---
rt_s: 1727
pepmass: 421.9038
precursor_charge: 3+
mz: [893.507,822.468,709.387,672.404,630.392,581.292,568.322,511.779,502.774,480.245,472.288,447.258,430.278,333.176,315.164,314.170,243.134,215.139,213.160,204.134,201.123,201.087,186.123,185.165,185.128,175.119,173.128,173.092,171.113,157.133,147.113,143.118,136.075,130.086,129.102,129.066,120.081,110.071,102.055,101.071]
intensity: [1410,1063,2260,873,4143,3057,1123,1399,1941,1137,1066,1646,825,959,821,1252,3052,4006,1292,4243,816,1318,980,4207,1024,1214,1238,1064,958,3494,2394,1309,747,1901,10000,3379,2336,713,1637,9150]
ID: GALEALKTFEGK
Confidence: 99%
Modifications: none; Calculated mass: 1262.6871 Da; Intensity explained: 78%; Protein match: Alcohol dehydrogenase, iron-dependent (adhE, C7GES6); Taxon: Roseburia intestinalis; Order taken from the database: G1-A2
Assigned peaks:
- y1, 147.113
- y2, 204.134
- y3, 333.176
- y4, 480.245
- y5, 581.292
- y6, 709.387
- y7, 822.468
- y8, 893.507
- y8 2+, 447.258
- y9 2+, 511.779
- y10 2+, 568.322
- b2, 129.066
- y1-H2O, 129.102
- y1-NH3, 130.086
- y2-H2O, 186.123
- y3-H2O, 315.164
- y9-H2O 2+, 502.774
- a2, 101.071
- AL-CO internal, 157.133
- EA-CO internal, 173.092
- AL internal, 185.128
- EA internal, 201.087
- LE-CO internal, 215.139
- LE internal, 243.134
- ALE internal, 314.170
- immonium E, 102.055
- immonium F, 120.081

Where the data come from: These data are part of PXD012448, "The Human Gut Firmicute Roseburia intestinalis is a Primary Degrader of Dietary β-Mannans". In terms of species, the sample is from Roseburia intestinalis L1-82. Experimental condition: strain: L1-82; genome: PRJNA30005; medium: YCFA with 0.5% glucose; time: mid-exponential phase. Digested with trypsin. Peptides were fragmented with HCD and the spectra were recorded on Q Exactive.